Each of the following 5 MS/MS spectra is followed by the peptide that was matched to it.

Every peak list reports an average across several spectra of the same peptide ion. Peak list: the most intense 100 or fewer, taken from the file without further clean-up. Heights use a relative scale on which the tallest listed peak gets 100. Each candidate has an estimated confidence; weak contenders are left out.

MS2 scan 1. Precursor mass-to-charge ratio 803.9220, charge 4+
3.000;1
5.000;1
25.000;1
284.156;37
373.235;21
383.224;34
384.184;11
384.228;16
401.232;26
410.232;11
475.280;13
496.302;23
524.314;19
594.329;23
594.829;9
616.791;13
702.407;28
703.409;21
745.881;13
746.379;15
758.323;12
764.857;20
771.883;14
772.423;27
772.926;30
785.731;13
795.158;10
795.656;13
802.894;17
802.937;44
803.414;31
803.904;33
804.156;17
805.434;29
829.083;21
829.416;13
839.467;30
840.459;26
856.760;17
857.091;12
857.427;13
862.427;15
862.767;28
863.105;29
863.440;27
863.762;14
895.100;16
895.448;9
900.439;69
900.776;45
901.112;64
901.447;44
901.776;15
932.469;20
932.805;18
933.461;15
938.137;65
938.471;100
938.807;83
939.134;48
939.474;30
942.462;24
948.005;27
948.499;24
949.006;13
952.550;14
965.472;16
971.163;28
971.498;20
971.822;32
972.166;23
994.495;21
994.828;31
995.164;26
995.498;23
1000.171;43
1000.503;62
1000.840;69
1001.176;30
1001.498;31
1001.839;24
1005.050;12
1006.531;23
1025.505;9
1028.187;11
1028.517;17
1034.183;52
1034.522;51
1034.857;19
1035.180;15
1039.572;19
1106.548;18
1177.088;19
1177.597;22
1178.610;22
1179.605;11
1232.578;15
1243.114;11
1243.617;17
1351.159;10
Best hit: ITSVLNTMSEELHDVPLFFSLHNIAGTVK, fairly high
Peaks accounted for:
- 284.16: b3-H2O
- 373.24: a4
- 383.22: b4-H2O
- 384.23: b4-H2O isotope
- 401.23: b4
- 475.28: y5
- 496.30: b5-H2O
- 702.41: y7
- 703.41: y7 isotope
- 772.42: y14++
- 772.93: y14++ isotope
- 803.90: precursor++++
- 804.16: precursor++++ isotope
- 839.47: y8
- 840.46: y8 isotope
- 862.43: y23+++
- 862.77: y23+++ isotope
- 863.11: y23+++ 2nd isotope
- 863.44: y23+++ 3rd isotope
- 900.44: y24+++
- 900.78: y24+++ isotope
- 901.11: y24+++ 2nd isotope
- 901.45: y24+++ 3rd isotope
- 938.14: y25+++
- 938.47: y25+++ isotope
- 938.81: y25+++ 2nd isotope
- 939.13: y25+++ 3rd isotope
- 948.01: y17++
- 948.50: y17++ isotope
- 949.01: y17++ 2nd isotope
- 952.55: y9
- 971.16: y26+++
- 971.50: y26+++ isotope
- 971.82: y26+++ 2nd isotope
- 972.17: y26+++ 3rd isotope
- 1000.17: y27+++
- 1000.50: y27+++ isotope
- 1000.84: y27+++ 2nd isotope
- 1001.18: y27+++ 3rd isotope
- 1039.57: y10
- 1177.09: y21++
- 1177.60: y21++ isotope

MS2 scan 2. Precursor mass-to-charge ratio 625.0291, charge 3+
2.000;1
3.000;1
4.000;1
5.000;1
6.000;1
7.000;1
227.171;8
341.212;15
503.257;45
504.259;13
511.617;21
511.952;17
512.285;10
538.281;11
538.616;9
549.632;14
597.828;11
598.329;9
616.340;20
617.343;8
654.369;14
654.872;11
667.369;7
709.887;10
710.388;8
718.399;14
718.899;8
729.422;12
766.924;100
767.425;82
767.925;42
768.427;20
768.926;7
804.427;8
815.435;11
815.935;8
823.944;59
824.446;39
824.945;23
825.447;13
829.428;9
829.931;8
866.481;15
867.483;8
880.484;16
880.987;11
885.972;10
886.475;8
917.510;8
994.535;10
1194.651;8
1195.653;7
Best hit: ILNPQLSIQHILPC[Carbamidomethyl]VK, high
Peaks accounted for:
- 227.17: b2
- 341.21: b3
- 503.26: y4
- 504.26: y4 isotope
- 511.62: y13+++
- 511.95: y13+++ isotope
- 512.29: y13+++ 2nd isotope
- 549.63: y14+++
- 597.83: y10++
- 598.33: y10++ isotope
- 616.34: y5
- 617.34: y5 isotope
- 654.37: y11++
- 654.87: y11++ isotope
- 667.37: int. PQLSIQ
- 709.89: y12-NH3++
- 710.39: y12-NH3++ isotope
- 718.40: y12++
- 718.90: y12++ isotope
- 729.42: y6
- 766.92: y13++
- 767.43: y13++ isotope
- 767.93: y13++ 2nd isotope
- 768.43: y13++ 3rd isotope
- 815.44: y14-NH3++
- 815.94: y14-NH3++ isotope
- 823.94: y14++
- 824.45: y14++ isotope
- 824.95: y14++ 2nd isotope
- 825.45: y14++ 3rd isotope
- 866.48: y7
- 867.48: y7 isotope
- 880.48: y15++
- 880.99: y15++ isotope
- 994.54: y8
- 1194.65: y10
- 1195.65: y10 isotope

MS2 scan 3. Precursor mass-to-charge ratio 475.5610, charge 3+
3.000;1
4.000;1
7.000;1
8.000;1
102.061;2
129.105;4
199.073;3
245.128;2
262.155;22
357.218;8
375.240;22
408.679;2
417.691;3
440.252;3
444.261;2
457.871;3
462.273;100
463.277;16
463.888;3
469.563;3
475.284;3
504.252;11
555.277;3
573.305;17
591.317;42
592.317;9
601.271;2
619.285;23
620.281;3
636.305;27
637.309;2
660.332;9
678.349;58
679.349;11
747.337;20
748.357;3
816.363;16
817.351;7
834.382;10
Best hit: KIDM[Oxidation]DQSESLSR, high
Peaks accounted for:
- 245.13: y2-NH3
- 262.16: y2
- 357.22: b3
- 375.24: y3
- 417.69: b7++
- 440.25: b4-CH4SO
- 444.26: y4-H2O
- 462.27: y4
- 463.28: y4 isotope
- 469.56: precursor-H2O+++
- 504.25: b4
- 555.28: b5-CH4SO
- 573.31: y5-H2O
- 591.32: y5
- 592.32: y5 isotope
- 601.27: b5-H2O
- 619.29: b5
- 620.28: b5 isotope
- 660.33: y6-H2O
- 678.35: y6
- 679.35: y6 isotope
- 747.34: b6
- 816.36: b7-H2O
- 817.35: b7-NH3
- 834.38: b7

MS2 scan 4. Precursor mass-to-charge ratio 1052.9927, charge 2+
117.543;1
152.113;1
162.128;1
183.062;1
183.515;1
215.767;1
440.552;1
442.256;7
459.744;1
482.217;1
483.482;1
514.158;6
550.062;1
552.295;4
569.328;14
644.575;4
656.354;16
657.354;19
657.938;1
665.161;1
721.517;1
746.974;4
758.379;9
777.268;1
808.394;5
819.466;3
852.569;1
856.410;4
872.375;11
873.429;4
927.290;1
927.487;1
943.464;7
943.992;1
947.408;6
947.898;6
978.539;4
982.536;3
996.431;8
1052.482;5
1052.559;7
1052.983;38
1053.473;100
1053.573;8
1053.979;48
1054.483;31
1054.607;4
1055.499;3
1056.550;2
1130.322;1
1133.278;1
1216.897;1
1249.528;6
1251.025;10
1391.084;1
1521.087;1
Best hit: IVDQLSAESSSDDVEFHAR, fairly high
Peaks accounted for:
- 552.30: b5-NH3
- 569.33: b5
- 656.35: b6
- 758.38: y6
- 856.41: b8
- 873.43: y7
- 943.46: b9
- 996.43: y18++
- 1052.98: precursor++
- 1249.53: y11

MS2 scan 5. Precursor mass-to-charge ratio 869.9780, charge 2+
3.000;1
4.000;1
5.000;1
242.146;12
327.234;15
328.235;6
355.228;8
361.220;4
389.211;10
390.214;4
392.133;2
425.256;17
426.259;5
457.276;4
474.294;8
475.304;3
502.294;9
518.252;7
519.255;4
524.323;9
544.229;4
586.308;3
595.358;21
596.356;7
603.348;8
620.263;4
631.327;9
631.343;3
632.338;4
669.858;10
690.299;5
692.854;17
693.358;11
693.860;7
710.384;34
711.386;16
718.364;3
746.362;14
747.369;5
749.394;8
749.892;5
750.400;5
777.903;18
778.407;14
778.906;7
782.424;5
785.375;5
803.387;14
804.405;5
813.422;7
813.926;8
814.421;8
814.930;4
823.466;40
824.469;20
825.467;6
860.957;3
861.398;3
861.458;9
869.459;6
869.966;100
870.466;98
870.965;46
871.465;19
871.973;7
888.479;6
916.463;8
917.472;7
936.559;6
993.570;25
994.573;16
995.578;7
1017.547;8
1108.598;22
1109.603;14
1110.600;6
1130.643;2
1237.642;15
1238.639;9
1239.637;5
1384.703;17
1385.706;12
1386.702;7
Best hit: LAGIFEDGLIDAVHLR, high
Peaks accounted for:
- 242.15: b3
- 327.23: a4
- 328.24: a4 isotope
- 355.23: b4
- 389.21: int. AGIF
- 390.21: int. AGIF isotope
- 425.26: y3
- 426.26: y3 isotope
- 474.29: a5
- 475.30: a5 isotope
- 502.29: b5
- 524.32: y4
- 595.36: y5
- 596.36: y5 isotope
- 603.35: a6
- 631.34: b6
- 692.85: y12++
- 693.36: y12++ isotope
- 693.86: y12++ 2nd isotope
- 710.38: y6
- 711.39: y6 isotope
- 718.36: a7
- 746.36: b7
- 747.37: b7 isotope
- 749.39: y13++
- 749.89: y13++ isotope
- 750.40: y13++ 2nd isotope
- 777.90: y14++
- 778.41: y14++ isotope
- 778.91: y14++ 2nd isotope
- 785.38: b8-H2O
- 803.39: b8
- 813.42: y15++
- 813.93: y15++ isotope
- 814.42: y15++ 2nd isotope
- 814.93: y15++ 3rd isotope
- 823.47: y7
- 824.47: y7 isotope
- 825.47: y7 2nd isotope
- 860.96: precursor-H2O++
- 861.46: precursor-NH3++
- 869.97: precursor++
- 870.47: precursor++ isotope
- 870.97: precursor++ 2nd isotope
- 871.47: precursor++ 3rd isotope
- 888.48: a9
- 916.46: b9
- 917.47: b9 isotope
- 936.56: y8
- 993.57: y9
- 994.57: y9 isotope
- 995.58: y9 2nd isotope
- 1108.60: y10
- 1109.60: y10 isotope
- 1110.60: y10 2nd isotope
- 1237.64: y11
- 1238.64: y11 isotope
- 1239.64: y11 2nd isotope
- 1384.70: y12
- 1385.71: y12 isotope
- 1386.70: y12 2nd isotope

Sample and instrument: Material from Zea mays was analysed. Dissociation method: CID.